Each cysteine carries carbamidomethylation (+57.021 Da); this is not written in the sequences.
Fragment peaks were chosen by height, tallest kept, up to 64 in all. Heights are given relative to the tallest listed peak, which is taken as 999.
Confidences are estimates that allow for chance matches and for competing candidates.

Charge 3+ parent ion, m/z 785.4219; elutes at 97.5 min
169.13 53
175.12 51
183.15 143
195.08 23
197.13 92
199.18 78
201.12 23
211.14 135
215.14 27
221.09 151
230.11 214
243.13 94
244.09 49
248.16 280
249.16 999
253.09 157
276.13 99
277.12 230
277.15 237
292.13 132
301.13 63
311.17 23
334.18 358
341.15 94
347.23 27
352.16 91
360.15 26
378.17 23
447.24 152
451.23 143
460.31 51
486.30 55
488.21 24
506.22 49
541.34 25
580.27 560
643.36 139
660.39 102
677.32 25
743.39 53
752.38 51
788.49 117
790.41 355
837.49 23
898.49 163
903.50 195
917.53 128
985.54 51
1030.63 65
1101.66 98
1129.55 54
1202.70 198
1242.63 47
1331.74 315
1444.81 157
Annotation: y_2 +TK (248.16); y_3 +V (347.23); y_4 +L (460.31); y_6 +AE (660.39); y_7 +K (788.49); y_8 +E (917.53); y_9 +L (1030.63); y_10 +A (1101.66); y_11 +T (1202.70); y_12 +E (1331.74); y_13 +I (1444.81); y_15²⁺ +TQ (837.49); b_2 +LY (277.15); b_3 +G (334.18); y_6-NH3 (643.36); a_2 (249.16); int. VT (201.12); int. IE-CO (215.14); int. YG (221.09); int. TQ (230.11); int. IE (243.13); int. GAF (276.13); int. FE (277.12); int. YGA (292.13); int. FET-H2O (360.15); int. FET (378.17); int. FETQ (506.22)
Assignment: LYGAFETQIETALEKAELVTK - near certain, 99%
Modified residues: none | Mass error: +0.9 ppm | Bond coverage: 14 of 20 | Protein match: Syntaxin-71 (SYP71, Q9SF29) | Protein's organism: Arabidopsis thaliana | Order not fixed by the main ion series: L1-Y2, A4-E6, T7-Q8, A16-E17, T20-K21

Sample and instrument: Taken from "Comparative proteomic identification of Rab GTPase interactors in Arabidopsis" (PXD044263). The sample analysed here came from Arabidopsis thaliana. Experimental condition: strain: Col-0; material: roots; treatment: naphthyl acetic acid; dose: 5 µM; time: 3 days after treatment (17 days growth); medium: 0.3x Murashige and Skoog, 1% sucrose, liquid; extract: anti-GFP co-immunoprecipitation of crosslinked microsomes. Digestion was done with trypsin. Measured on Q Exactive.